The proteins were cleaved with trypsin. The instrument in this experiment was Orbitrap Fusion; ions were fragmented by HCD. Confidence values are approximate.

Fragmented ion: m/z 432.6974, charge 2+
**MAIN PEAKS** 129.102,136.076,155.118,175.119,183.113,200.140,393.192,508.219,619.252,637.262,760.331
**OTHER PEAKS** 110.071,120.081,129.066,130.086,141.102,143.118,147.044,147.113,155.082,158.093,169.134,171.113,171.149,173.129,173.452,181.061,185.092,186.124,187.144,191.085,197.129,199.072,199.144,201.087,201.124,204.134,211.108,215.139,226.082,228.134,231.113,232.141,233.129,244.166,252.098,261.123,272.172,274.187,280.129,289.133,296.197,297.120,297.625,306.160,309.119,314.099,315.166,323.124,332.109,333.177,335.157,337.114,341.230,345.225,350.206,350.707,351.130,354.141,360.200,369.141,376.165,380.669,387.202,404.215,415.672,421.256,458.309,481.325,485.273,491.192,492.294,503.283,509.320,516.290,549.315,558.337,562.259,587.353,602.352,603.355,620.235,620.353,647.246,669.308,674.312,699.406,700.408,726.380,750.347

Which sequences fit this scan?
NIEDSMR (very strong, 99%)

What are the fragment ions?
* 158.09 = y1-17
* 175.12 = y1
* 200.14 = a2
* 211.11 = b2-17
* 228.13 = b2
* 289.13 = y2-17
* 306.16 = y2
* 314.10 = int. EDS-18
* 332.11 = int. EDS
* 376.17 = y3-17
* 393.19 = y3
* 491.19 = y4-17
* 508.22 = y4
* 619.25 = y5-18
* 620.24 = y5-17
* 637.26 = y5
* 750.35 = y6
Looks chimeric with: YPVVAEGK (2+, m/z 431.74): y1 147.11, y2 204.13, b2 261.12, y3 333.18, y4 404.22, y5 503.28, y6 602.35, y7 699.41